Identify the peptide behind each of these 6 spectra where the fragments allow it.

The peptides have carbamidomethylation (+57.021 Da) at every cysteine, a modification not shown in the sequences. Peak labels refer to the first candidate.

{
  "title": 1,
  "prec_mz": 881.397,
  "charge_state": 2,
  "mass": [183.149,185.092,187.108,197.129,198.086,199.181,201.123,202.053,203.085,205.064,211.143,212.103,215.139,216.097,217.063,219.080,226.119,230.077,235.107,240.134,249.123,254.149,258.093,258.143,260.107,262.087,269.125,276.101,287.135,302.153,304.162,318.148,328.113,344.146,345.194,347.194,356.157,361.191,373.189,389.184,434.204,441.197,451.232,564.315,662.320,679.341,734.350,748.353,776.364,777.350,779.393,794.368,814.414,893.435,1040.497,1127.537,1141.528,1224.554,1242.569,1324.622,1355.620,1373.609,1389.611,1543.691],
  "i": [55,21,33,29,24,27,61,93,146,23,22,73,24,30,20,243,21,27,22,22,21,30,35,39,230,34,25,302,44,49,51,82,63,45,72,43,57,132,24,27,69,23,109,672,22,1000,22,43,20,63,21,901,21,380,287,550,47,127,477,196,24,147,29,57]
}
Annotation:
| m/z | ion |
|---|---|
| 235.107 | a2 |
| 287.135 | y2-17 |
| 304.162 | y2 |
| 434.204 | y3-17 |
| 451.232 | y3 |
| 564.315 | y4 |
| 662.320 | y5-17 |
| 679.341 | y5 |
Ranking:
- FDIEM(+15.99)SMRGDIFER, probability 65%
- FDIEMSM(+15.99)RGDIFER, probability 15%
Too few site-determining ions to place the modification firmly.

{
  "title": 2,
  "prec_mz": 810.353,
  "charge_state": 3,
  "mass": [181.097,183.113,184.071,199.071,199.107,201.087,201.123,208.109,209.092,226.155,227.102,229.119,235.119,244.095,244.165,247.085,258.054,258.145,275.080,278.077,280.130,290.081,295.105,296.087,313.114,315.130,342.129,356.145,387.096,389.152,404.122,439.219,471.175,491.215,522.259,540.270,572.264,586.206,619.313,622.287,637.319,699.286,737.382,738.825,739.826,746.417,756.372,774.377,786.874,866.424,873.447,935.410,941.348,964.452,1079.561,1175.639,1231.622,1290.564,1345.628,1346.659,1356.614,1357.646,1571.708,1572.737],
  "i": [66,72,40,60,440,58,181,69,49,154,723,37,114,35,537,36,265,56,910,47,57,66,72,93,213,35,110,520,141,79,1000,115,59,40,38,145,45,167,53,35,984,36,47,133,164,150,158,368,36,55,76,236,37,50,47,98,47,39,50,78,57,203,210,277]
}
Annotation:
| m/z | ion |
|---|---|
| 181.097 | internal-PT-18 |
| 199.107 | internal-PT |
| 201.123 | internal-EV-28 |
| 209.092 | internal-PE-18 |
| 227.102 | internal-PE |
| 229.119 | internal-EV |
| 235.119 | internal-HP |
| 247.085 | a2 |
| 258.054 | b2-17 |
| 258.145 | y2-18 |
| 275.080 | b2 |
| 290.081 | internal-CE |
| 342.129 | internal-PED |
| 356.145 | internal-PEE |
| 387.096 | b3-17 |
| 389.152 | internal-CEV |
| 404.122 | b3 |
| 439.219 | y3 |
| 471.175 | internal-EPED |
| 491.215 | internal-PTYE |
| 522.259 | y4-18 |
| 540.270 | y4 |
| 619.313 | y5-18 |
| 637.319 | y5 |
| 699.286 | internal-PEDEDL |
| 756.372 | y6-18 |
| 774.377 | y6 |
| 873.447 | y7 |
| 1345.628 | y11 |
| 1571.708 | y13 |
Ranking:
- NCEVPEEPEDEDLVHPTYEK, probability 90%
Chemical formula: C103H153N25O41S; Theoretical neutral mass: 2428.0377 Da; Intensity explained: 67%; Bond coverage: 9 of 19

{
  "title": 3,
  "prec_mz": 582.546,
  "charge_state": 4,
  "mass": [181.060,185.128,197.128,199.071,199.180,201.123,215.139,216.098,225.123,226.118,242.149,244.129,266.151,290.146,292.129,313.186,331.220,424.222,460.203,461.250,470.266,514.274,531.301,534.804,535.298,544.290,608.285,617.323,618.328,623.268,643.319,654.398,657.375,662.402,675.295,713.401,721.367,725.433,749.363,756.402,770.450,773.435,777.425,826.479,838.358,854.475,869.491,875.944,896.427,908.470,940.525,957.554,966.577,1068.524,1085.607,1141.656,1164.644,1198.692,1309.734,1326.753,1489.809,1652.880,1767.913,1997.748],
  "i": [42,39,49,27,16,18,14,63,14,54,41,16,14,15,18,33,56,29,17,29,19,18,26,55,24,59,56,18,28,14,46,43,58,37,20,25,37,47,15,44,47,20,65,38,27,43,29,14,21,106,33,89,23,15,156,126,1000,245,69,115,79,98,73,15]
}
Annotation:
| m/z | ion |
|---|---|
| 199.071 | b2-17 |
| 216.098 | b2 |
| 266.151 | y4^2 |
| 313.186 | internal-LQA |
| 331.220 | y2 |
| 460.203 | internal-TDKD |
| 514.274 | y4-17 |
| 531.301 | y4 |
| 643.319 | y5-17 |
| 675.295 | b6 |
| 756.402 | y6-17 |
| 773.435 | y6 |
| 838.358 | b7 |
| 869.491 | y7-17 |
| 875.944 | y14-17^2 |
| 940.525 | y8-17 |
| 957.554 | y8 |
| 1068.524 | b18-17^2 |
| 1085.607 | y9 |
| 1198.692 | y10 |
| 1309.734 | y11-17 |
| 1326.753 | y11 |
| 1489.809 | y12 |
| 1652.880 | y13 |
| 1767.913 | y14 |
Ranking:
- SQTDKDYYQLQAILEAERR, probability 99%
Chemical formula: C100H159N29O35; Theoretical neutral mass: 2326.1553 Da; Intensity explained: 37%; Bond coverage: 11 of 18

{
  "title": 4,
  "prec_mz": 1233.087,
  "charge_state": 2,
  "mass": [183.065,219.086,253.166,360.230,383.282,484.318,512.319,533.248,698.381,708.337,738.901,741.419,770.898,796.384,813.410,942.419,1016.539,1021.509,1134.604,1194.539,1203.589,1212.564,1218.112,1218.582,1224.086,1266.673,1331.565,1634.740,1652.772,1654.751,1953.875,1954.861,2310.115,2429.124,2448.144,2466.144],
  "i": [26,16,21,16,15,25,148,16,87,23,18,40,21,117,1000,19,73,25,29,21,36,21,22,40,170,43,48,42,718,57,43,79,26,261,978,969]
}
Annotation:
| m/z | ion |
|---|---|
| 253.166 | b2-17 |
| 383.282 | b3 |
| 512.319 | b4 |
| 698.381 | b6 |
| 708.337 | y7 |
| 796.384 | b7-17 |
| 813.410 | b7 |
| 942.419 | y9 |
| 1021.509 | b9 |
| 1134.604 | b10 |
| 1203.589 | b11-18 |
| 1224.086 | prec-18^2 |
| 1331.565 | y13 |
| 1634.740 | y16-18 |
| 1652.772 | y16 |
| 1953.875 | y19 |
Ranking:
- RLLEGEDAHLSSSQFSSGSQSSR, probability 90%
Chemical formula: C100H161N33O40; Theoretical neutral mass: 2464.1579 Da; Intensity explained: 48%; Bond coverage: 8 of 22

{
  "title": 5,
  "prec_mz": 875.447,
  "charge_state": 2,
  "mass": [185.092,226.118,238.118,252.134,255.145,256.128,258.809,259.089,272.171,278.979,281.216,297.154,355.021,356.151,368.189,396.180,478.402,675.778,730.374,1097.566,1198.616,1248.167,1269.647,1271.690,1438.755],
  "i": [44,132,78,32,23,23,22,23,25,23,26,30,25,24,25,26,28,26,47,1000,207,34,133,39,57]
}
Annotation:
| m/z | ion |
|---|---|
| 185.092 | b2 |
| 226.118 | internal-PAG |
| 238.118 | b3-18 |
| 255.145 | y2-17 |
| 256.128 | b3 |
| 272.171 | y2 |
| 297.154 | internal-PAQ |
| 368.189 | internal-PAQA |
| 730.374 | y7 |
| 1097.566 | y11 |
| 1198.616 | y12 |
| 1269.647 | y13 |
Ranking:
- SPAGPAATPAQAQAASTPR, probability 90%
Chemical formula: C73H120N24O26; Theoretical neutral mass: 1748.8806 Da; Intensity explained: 82%; Bond coverage: 7 of 18

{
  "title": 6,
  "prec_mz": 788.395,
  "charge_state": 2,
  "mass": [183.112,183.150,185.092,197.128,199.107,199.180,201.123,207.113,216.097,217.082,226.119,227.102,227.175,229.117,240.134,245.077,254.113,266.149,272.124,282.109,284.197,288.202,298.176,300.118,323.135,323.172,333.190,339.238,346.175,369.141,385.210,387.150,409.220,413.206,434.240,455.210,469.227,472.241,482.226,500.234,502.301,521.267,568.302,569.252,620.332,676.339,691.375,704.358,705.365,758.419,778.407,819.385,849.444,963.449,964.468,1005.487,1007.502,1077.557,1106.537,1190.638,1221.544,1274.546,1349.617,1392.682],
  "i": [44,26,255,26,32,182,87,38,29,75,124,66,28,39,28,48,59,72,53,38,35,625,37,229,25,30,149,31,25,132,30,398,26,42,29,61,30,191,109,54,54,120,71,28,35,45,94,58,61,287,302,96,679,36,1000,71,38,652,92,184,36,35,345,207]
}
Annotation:
| m/z | ion |
|---|---|
| 199.180 | a2 |
| 227.175 | b2 |
| 284.197 | b3 |
| 333.190 | y3 |
| 704.358 | y6 |
| 819.385 | y7 |
| 1005.487 | y9 |
| 1106.537 | y10 |
| 1221.544 | y11 |
| 1349.617 | y13 |
Ranking:
- ILGADTSVDLEETGR, probability 90%
Chemical formula: C65H110N18O27; Theoretical neutral mass: 1574.7788 Da; Intensity explained: 13%; Bond coverage: 8 of 14

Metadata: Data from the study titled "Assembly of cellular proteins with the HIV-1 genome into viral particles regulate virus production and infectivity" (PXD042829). Sample: Homo sapiens. Proteins were subjected to digestion with trypsin. Tandem mass spectra were obtained on Q Exactive. These are deconvoluted peaks, so an ion of higher charge, the precursor included, can appear at its 1+ m/z.